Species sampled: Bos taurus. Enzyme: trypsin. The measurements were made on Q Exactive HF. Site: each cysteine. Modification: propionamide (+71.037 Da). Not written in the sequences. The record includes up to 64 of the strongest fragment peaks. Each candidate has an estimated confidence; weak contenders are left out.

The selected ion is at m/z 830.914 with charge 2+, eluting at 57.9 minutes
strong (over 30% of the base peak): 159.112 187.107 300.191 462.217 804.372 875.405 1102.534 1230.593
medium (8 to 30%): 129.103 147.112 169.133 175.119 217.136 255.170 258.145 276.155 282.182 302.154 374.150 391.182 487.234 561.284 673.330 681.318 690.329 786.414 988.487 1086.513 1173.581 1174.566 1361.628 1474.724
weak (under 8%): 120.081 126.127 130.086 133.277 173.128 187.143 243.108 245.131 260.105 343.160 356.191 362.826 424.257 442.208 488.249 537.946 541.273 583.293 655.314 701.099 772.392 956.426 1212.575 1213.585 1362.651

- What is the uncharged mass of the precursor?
  1659.813 Da, obtained as 2 × (m/z − 1.00728).

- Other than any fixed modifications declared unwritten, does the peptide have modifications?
  No, none.

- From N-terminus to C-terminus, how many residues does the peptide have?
  It has 16 residues.

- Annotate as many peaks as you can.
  {"y1 +K": 147.112, "y2 +E": 276.155, "y3 +D": 391.182, "y4 +A": 462.217, "y5 +V": 561.284, "y6 +E": 690.329, "y7 +N": 804.372, "y8 +A": 875.405, "y9 +I": 988.487, "y10 +N": 1102.534, "y11 +A": 1173.581, "y12 +G": 1230.593, "y13 +M": 1361.628, "y13 2+": 681.318, "y14 +L": 1474.724, "b2 +SV": 187.107, "b3 +L": 300.191, "b5 +MG": 488.249, "b7 +AN": 673.330, "b8 +I": 786.414, "y1-H2O": 129.103, "y1-NH3": 130.086, "y2-H2O": 258.145, "y3-NH3": 374.150, "y12-H2O": 1212.575, "y12-NH3": 1213.585, "b3-H2O": 282.182, "b6-H2O": 541.273, "b7-H2O": 655.314, "a2": 159.112, "internal LM-CO": 217.136, "internal GAN": 243.108, "internal LM": 245.131, "internal MGA": 260.105, "internal LMG": 302.154, "internal NEV": 343.160, "internal GANI": 356.191}

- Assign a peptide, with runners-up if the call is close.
    SVLMGANIANEVADEK (99%)

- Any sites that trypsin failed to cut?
  No, none.

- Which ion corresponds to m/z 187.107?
  mz=187.107; ion=b2; description=the first 2 residues (SV), charge 1+

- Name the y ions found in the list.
  y1, y2, y3, y4, y5, y6, y7, y8, y9, y10, y11, y12, y13 and y14.

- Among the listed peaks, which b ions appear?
  b2, b3, b5, b7 and b8.